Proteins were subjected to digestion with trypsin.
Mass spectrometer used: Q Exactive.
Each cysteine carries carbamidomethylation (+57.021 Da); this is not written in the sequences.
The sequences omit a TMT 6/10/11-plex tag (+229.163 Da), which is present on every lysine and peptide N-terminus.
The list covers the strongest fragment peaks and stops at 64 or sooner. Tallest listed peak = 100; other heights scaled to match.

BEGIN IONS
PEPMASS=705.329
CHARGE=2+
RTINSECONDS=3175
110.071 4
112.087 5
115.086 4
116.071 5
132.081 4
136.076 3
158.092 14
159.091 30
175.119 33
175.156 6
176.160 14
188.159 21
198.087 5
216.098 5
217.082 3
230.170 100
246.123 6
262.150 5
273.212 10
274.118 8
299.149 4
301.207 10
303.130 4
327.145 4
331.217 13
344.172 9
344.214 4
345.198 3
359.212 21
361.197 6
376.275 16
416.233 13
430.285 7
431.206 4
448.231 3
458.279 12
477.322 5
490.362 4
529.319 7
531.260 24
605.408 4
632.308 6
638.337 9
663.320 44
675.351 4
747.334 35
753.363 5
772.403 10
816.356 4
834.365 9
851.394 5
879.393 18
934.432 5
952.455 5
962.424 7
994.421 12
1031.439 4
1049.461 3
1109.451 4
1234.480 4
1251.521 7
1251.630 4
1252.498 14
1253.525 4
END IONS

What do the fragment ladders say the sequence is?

For precursor m/z 705.329 and charge 2+: neutral mass 1408.643 Da.

The y-ion series, read from the C-terminus, with a start of 19.018 (water plus a proton):
y1 175.119: +156.101 = R
y2 361.197: +186.078 = W
y3 448.231: +87.034 = S
y5 663.320: +215.089 = possibly N + T, or Q + S
y7 879.393: +216.073 = possibly D + T, or E + S
y8 994.421: +115.028 = D
y9 1109.451: +115.030 = D
Subtract the last y ion from the whole peptide (MH+): 300.20 = A with the terminal +229.16

b ions read from the N-terminal end; the starting point is a proton (1.007):
b1 301.207: +300.200 = A with the terminal +229.16
b2 416.233: +115.026 = D
b3 531.260: +115.027 = D
b4 632.308: +101.048 = T
b5 747.334: +115.026 = D
b6 834.365: +87.031 = S
b7 962.424: +128.059 = Q
b8 1049.461: +87.037 = S
Last b ion to MH+ minus water: 342.18 = possibly R + W

Sequence matched: ADDTDSQSWR (theoretical mass 1408.642 Da).

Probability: 0.99
Matched peaks: [(230.170, "intact tag"), (663.320, "y5"), (747.334, "b5"), (175.119, "y1"), (159.091, "imm. W"), (531.260, "b3"), (879.393, "y7"), (158.092, "y1-NH3"), (416.233, "b2"), (994.421, "y8"), (273.212, "a1"), (301.207, "b1"), (344.172, "y2-NH3"), (834.365, "b6"), (274.118, "SW internal"), (962.424, "b7"), (246.123, "SW-CO internal"), (632.308, "b4"), (361.197, "y2"), (198.087, "SQ-H2O internal"), (216.098, "SQ internal"), (934.432, "a7"), (112.087, "imm. R-NH3"), (816.356, "b6-H2O"), (1031.439, "b8-H2O"), (431.206, "y3-NH3"), (303.130, "SQS internal"), (1109.451, "y9"), (448.231, "y3"), (217.082, "DT internal"), (1049.461, "b8")]